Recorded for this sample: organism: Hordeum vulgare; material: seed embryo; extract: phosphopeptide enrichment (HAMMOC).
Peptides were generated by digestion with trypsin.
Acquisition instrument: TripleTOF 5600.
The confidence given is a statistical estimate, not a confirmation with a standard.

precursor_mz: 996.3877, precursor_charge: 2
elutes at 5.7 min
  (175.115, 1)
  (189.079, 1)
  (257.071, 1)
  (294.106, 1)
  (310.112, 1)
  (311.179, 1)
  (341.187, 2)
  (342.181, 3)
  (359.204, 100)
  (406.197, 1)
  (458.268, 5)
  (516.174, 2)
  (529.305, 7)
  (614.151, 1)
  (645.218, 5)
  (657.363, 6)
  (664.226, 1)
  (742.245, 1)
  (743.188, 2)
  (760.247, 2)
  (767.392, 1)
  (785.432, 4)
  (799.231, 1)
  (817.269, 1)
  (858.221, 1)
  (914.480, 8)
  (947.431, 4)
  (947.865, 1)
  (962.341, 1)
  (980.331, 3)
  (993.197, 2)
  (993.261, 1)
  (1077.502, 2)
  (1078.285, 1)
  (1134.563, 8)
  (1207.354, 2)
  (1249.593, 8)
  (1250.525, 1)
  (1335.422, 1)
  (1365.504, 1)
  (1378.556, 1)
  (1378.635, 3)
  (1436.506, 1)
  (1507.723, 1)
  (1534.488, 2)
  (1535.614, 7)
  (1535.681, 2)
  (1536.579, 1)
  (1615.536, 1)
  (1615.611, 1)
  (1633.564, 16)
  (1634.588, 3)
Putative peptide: GMES[Phospho]EEDGYEQQAVPSR (99%)
Mods: phosphorylation on S4; Share of listed intensity explained: 85%; Bonds covered: 9 of 16; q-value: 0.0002; Observed mass: 1990.761 Da; Residues whose order the peaks leave open: G1-E5, G8-Y9, P15-R17
Annotated peaks: 341.187: y3-H2O+, 342.181: y3-NH3+, 359.204: y3+, 458.268: y4+, 516.174: b5-H3PO4+, 529.305: y5+, 614.151: b5+, 645.218: b6-H3PO4+, 657.363: y6+, 743.188: b6+, 760.247: b7-H3PO4+, 785.432: y7+, 817.269: b8-H3PO4+, 858.221: b7+, 914.480: y8+, 980.331: b9-H3PO4+, 1134.563: y10+, 1207.354: b10+, 1249.593: y11+, 1335.422: b11+, 1365.504: b12-H3PO4+, 1378.635: y12+, 1436.506: b13-H3PO4+, 1534.488: b13+, 1535.614: b14-H3PO4+, 1615.536: b14-H2O+, 1633.564: b14+